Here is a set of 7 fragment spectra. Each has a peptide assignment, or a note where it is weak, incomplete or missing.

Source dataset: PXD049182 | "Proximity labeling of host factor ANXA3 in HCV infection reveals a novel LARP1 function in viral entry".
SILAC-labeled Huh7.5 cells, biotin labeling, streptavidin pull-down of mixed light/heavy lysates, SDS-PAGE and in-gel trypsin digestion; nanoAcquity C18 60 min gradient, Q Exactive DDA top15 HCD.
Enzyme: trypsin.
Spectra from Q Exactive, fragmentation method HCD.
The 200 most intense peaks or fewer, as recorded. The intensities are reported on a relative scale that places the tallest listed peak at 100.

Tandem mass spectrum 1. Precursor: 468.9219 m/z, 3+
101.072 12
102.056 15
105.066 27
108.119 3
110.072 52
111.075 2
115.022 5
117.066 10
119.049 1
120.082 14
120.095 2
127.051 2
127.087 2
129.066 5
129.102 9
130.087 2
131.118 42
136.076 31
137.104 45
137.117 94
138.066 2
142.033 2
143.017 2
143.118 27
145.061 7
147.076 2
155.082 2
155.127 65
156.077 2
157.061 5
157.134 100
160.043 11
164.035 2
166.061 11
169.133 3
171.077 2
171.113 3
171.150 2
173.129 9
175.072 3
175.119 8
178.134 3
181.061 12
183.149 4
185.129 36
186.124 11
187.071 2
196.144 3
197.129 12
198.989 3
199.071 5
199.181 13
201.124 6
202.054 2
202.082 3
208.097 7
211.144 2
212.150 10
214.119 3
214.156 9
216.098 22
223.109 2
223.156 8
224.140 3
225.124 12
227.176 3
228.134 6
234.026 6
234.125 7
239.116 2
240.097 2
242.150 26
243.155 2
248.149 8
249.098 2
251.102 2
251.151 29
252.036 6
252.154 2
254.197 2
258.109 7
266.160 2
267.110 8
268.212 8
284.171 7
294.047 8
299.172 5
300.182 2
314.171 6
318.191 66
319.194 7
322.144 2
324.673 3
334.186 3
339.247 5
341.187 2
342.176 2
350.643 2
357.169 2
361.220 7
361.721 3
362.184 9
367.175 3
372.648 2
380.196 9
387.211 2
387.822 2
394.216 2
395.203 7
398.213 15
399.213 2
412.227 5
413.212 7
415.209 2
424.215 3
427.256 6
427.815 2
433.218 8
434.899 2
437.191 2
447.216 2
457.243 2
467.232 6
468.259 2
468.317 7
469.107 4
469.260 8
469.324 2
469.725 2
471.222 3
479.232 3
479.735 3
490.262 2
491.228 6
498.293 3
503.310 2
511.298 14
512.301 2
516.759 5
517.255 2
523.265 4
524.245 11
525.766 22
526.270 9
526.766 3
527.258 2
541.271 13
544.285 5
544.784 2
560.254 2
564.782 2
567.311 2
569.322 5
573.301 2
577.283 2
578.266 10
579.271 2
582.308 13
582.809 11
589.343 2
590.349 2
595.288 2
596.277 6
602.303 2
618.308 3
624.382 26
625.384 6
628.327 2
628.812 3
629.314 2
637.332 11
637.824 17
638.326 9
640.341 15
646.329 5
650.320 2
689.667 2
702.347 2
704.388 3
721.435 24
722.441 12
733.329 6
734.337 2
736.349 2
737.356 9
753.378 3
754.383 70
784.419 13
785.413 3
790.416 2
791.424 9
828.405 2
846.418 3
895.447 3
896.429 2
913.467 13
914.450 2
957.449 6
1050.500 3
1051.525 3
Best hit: LQLHESQK(+8.01)DYK(+8.01), 99%
Assignments: y1-H2O = 137.12, y2 = 318.19, y1 = 155.13, immonium H = 110.07, immonium Y = 136.08, b2 = 242.15, y8^2+ = 525.77, y10-NH3^2+ = 637.82, immonium E = 102.06, y9^2+ = 582.31, y6 = 784.42, y7 = 913.47, b2-NH3 = 225.12, immonium Q = 101.07, y10-H2O^2+ = 637.33, y9^2+ isotope = 582.81, a2 = 214.16, y10-NH3^2+ isotope = 638.33, y8^2+ isotope = 526.27, internal LHE = 380.20, internal LHE-H2O = 362.18, y3 = 433.22, y2 isotope = 319.19, internal SQK(+8.01)D = 467.23, y8-H2O^2+ = 516.76, b9^2+ = 544.29, y10^2+ = 646.33, y4 = 569.32, y7-H2O = 895.45, b2-H2O = 224.14, y3-H2O = 415.21, b2 isotope = 243.16, b9^2+ isotope = 544.78, y2-H2O = 300.18, y7-NH3 = 896.43, y9-H2O^2+ = 573.30, immonium H isotope = 111.08

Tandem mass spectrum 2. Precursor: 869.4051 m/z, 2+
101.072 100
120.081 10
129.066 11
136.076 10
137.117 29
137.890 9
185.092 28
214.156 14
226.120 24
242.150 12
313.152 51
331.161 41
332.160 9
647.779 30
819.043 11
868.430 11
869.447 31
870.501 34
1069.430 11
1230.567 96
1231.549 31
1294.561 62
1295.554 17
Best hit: TTQIPQWC(+57.02)VEYM(+15.99)R(+10.01), 80%
Assignments: immonium Q = 101.07, y9 = 1294.56, b3-H2O = 313.15, b3 = 331.16, y9^2+ = 647.78, b2-H2O = 185.09, y9 isotope = 1295.55, internal QI-CO = 214.16, internal QI = 242.15, y7 = 1069.43, immonium Y = 136.08, y2 = 332.16

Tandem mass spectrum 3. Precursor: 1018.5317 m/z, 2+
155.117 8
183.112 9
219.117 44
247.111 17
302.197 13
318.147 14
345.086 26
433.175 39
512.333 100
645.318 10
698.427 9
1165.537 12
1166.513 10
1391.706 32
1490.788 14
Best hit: M(+15.99)VADLVENSYSISVPIFK(+8.01), 90%
Assignments: y4 = 512.33, a2 = 219.12, b4 = 433.18, y12 = 1391.71, b2 = 247.11, y13 = 1490.79, b3 = 318.15, y2 = 302.20, b6 = 645.32, b2-CH4SO = 183.11, y6 = 698.43

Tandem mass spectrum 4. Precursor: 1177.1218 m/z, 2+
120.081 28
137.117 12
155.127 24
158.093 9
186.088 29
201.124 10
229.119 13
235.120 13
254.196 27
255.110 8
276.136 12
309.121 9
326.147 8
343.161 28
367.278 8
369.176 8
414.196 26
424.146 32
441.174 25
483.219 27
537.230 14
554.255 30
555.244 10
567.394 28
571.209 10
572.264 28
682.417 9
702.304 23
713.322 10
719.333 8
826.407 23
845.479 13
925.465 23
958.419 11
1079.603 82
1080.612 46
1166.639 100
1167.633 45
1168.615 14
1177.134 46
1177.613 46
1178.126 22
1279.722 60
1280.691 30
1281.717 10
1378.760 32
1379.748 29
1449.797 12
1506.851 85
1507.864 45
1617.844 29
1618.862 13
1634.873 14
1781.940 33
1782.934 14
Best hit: LDNASAFQGAVISPHYDSLLVK(+8.01), 99%
Assignments: y10 = 1166.64, y14 = 1506.85, y9 = 1079.60, y11 = 1279.72, y9 isotope = 1080.61, y14 isotope = 1507.86, y10 isotope = 1167.63, y16 = 1781.94, y12 = 1378.76, b6-H2O = 554.26, internal NA = 186.09, y15-NH3 = 1617.84, b3 = 343.16, b6 = 572.26, y5 = 567.39, immonium F = 120.08, b5-H2O = 483.22, y2 = 254.20, b4 = 414.20, y1 = 155.13, b7-NH3 = 702.30, y16 isotope = 1782.93, y15 = 1634.87, p-NH3^2+ = 1168.62, y7 = 845.48, internal PH = 235.12, b2 = 229.12, y13 = 1449.80, y1-H2O = 137.12, b10-NH3 = 958.42, a2 = 201.12, internal PHYDSL = 713.32, b6-NH3 = 555.24, y6 = 682.42, internal NA-CO = 158.09, b7 = 719.33, y3 = 367.28

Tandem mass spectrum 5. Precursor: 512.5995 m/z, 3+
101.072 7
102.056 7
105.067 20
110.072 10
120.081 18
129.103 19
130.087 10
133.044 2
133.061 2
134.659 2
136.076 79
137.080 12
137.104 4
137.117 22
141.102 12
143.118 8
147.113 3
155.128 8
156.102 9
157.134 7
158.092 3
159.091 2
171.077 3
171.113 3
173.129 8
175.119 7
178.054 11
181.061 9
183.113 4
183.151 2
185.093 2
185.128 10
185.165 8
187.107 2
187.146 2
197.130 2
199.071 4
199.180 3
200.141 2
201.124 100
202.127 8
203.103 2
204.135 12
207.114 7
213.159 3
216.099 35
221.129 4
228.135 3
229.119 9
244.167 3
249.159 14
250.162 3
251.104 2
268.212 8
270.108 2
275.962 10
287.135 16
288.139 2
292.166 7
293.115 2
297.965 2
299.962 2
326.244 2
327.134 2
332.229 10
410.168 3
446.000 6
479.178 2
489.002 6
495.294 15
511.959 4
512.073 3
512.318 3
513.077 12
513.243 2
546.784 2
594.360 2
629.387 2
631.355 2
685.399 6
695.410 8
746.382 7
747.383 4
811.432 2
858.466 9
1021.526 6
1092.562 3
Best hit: DISQAYYTVYK(+57.02)K, 70%
Assignments: a2 = 201.12, immonium Y = 136.08, y1-H2O = 129.10, internal SQA = 287.14, y3 = 495.29, immonium Y isotope = 137.08, y2 = 332.23, y1-NH3 = 130.09, b2 = 229.12, y6 = 858.47, a2 isotope = 202.13, y5 = 695.41, immonium Q = 101.07, y7 = 1021.53, y1 = 147.11, y8 = 1092.56, internal SQA isotope = 288.14, y8^2+ = 546.78, y4 = 594.36

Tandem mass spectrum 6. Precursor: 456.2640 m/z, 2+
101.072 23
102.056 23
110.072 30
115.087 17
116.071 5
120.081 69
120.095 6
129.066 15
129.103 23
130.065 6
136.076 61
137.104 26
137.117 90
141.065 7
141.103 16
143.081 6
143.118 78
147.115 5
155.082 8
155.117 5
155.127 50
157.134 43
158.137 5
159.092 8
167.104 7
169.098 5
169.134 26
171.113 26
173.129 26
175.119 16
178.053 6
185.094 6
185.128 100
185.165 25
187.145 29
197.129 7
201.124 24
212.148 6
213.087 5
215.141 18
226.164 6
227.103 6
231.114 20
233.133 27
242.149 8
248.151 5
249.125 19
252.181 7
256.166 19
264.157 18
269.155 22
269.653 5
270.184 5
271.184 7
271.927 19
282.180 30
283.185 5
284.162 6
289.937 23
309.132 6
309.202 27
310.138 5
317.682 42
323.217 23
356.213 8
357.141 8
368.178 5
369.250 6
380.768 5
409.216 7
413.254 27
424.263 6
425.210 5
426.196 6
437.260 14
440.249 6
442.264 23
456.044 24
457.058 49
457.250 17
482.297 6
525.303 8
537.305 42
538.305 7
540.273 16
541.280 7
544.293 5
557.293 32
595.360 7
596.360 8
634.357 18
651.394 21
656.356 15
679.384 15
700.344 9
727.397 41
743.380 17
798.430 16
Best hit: LAAVDVSAR(+10.01), 99%
Assignments: b2 = 185.13, a2 = 157.13, b8 = 727.40, y5 = 557.29, y4 = 442.26, b3 = 256.17, y8 = 798.43, b7 = 656.36, a2 isotope = 158.14

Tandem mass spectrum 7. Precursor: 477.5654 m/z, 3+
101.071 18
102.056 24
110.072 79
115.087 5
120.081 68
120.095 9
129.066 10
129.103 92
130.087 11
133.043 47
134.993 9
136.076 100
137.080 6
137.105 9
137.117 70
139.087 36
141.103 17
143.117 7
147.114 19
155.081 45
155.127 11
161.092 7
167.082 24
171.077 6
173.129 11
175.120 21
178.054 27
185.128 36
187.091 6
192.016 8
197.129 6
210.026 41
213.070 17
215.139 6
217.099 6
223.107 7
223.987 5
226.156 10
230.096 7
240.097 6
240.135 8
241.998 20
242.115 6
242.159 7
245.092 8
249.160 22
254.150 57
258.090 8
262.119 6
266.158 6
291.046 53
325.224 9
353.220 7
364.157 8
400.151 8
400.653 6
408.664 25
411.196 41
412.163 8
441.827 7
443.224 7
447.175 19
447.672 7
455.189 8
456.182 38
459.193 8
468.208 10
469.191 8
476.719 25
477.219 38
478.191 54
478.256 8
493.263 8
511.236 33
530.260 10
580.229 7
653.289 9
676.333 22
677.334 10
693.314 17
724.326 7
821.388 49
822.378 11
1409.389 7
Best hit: C(+57.02)PPGVVPAC(+57.02)HNSK(+8.01), 99%
Assignments: immonium H = 110.07, y1-H2O = 137.12, internal PGV = 254.15, y7 = 821.39, a1 = 133.04, y7^2+ = 411.20, b5 = 511.24, y1 = 155.13, y10-NH3^2+ = 530.26, y5 = 653.29, b2 = 258.09, y4 = 493.26, b4 = 412.16, y6 = 724.33, a2 = 230.10, internal PAC(+57.02)HN = 580.23, y2 = 242.16, internal PGVV = 353.22